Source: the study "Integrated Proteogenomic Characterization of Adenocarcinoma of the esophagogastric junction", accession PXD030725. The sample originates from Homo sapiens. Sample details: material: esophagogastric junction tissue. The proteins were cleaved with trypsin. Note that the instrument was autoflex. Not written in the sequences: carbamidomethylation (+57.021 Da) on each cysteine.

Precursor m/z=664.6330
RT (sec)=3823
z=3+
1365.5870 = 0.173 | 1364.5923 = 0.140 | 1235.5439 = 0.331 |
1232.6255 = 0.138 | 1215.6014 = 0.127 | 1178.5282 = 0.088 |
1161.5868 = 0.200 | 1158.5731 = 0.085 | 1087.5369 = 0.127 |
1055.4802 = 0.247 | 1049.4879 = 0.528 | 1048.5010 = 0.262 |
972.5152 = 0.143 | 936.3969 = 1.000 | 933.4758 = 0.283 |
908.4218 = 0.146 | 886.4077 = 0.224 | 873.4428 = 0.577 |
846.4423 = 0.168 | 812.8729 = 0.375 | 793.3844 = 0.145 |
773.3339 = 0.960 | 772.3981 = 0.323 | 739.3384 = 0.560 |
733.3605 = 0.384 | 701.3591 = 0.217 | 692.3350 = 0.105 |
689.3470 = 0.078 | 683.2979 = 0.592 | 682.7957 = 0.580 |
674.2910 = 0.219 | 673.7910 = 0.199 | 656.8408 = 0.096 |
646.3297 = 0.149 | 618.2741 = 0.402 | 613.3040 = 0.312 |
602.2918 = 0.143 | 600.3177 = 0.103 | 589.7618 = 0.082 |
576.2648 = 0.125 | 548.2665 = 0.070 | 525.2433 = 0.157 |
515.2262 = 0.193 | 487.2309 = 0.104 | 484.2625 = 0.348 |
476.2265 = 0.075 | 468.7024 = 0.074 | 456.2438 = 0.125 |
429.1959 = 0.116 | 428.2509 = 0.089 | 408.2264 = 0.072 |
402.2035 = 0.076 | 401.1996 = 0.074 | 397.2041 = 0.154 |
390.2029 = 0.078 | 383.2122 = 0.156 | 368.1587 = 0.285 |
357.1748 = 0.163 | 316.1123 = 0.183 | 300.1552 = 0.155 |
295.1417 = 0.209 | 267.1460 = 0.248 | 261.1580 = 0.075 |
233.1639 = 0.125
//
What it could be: {"GYFFIEGELYCETHAR": "99%"}
Chemical formula: C91H126N22O27S
Calculated monoisotopic mass: 1990.8883 Da
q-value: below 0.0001
From protein: PDZ and LIM domain protein 3 (PDLIM3, Q53GG5)
Protein positions: 331-346
Protein's organism: Homo sapiens
Measured neutral mass: 1990.877 Da
Fragment annotation:
| m/z | ion |
|---|---|
| 233.1639 | internal-FI-CO |
| 261.1580 | internal-FI |
| 267.1460 | internal-FF-CO |
| 295.1417 | internal-FF |
| 300.1552 | internal-IEG |
| 316.1123 | internal-EGE |
| 368.1587 | b3 |
| 383.2122 | y3 |
| 390.2029 | internal-FIE |
| 408.2264 | internal-FFI |
| 429.1959 | internal-IEGE |
| 468.7024 | y7++ |
| 484.2625 | y4 |
| 487.2309 | a4 |
| 515.2262 | b4 |
| 525.2433 | y8++ |
| 589.7618 | y9++ |
| 613.3040 | y5 |
| 618.2741 | y10++ |
| 673.7910 | y11-H2O++ |
| 674.2910 | y11-NH3++ |
| 682.7957 | y11++ |
| 683.2979 | y11++ iso1 |
| 739.3384 | y12++ |
| 773.3339 | y6 |
| 812.8729 | y13++ |
| 886.4077 | y14++ |
| 936.3969 | y7 |
| 1049.4879 | y8 |
| 1178.5282 | y9 |
| 1235.5439 | y10 |
| 1364.5923 | y11 |
| 1365.5870 | y11 iso1 |